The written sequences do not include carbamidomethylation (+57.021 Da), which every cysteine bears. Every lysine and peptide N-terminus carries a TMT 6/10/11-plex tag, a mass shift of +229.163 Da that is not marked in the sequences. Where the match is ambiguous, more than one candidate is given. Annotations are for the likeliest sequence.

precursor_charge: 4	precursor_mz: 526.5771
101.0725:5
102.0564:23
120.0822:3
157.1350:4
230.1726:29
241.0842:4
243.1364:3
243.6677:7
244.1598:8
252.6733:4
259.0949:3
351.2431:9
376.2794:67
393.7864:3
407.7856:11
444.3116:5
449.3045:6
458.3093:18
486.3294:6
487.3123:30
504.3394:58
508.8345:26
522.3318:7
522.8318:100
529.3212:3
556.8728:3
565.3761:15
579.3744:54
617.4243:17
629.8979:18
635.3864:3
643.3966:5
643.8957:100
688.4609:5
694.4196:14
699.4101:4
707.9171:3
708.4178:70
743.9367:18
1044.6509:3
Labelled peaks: imm. Q = 101.07 | imm. E = 102.06 | intact tag = 230.17 | int. EE-H2O = 241.08 | int. EL = 243.14 | y2-NH3++ = 244.16 | y2++ = 252.67 | int. EE = 259.09 | b2++ = 351.24 | y1+ = 376.28 | b3++ = 407.79 | b4-H2O++ = 449.30 | b4++ = 458.31 | y2-H2O+ = 486.33 | y2-NH3+ = 487.31 | y2+ = 504.34 | b5++ = 522.83 | b6++ = 579.37 | y3+ = 617.42 | b7-NH3++ = 635.39 | b7++ = 643.90 | y4+ = 688.46 | b8-H2O++ = 699.41 | b8++ = 708.42 | b9++ = 743.94 | b5+ = 1044.65
Proposed sequence: NKLTELEEALQK
Probability correct: 99%
Theoretical neutral mass: 2102.2556 Da
Intensity explained: 85%
Bond coverage: 10 of 11
Protein: Keratin, type II cytoskeletal 5 (Krt5, Q922U2)
Location: 424-435
Measured neutral mass: 2102.279 Da
Residues the ladder does not order: N1-K2

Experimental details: The sample: organism: Mus musculus; material: skin; treatment: vehicle (propylene glycol, ethanol, water); time: 1 week; fraction: 4. Cleaved with trypsin. Mass spectrometer: Q Exactive. Fragmentation method: HCD.